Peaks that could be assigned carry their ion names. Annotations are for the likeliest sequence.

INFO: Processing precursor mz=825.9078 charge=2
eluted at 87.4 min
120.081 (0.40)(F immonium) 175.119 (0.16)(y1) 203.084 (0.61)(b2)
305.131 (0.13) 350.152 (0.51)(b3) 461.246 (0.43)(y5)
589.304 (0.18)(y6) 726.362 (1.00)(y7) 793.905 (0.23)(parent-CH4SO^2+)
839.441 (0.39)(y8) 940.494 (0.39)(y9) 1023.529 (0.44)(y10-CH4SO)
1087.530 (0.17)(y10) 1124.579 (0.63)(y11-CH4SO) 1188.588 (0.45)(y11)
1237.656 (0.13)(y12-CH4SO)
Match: MAFLTM[+15.9949]TLHQGGATR
Estimated confidence: confident, 99%
Mods: oxidation on M6 | Theoretical neutral mass: 1649.8018 Da | Precursor mass error: -0.4 ppm | Intensity explained: 98% | Bonds covered: 10 of 14 | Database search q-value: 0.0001 | Order not shown by the fragments: M1-A2, G11-T14

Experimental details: Digestion: trypsin. Instrument | Q Exactive Plus.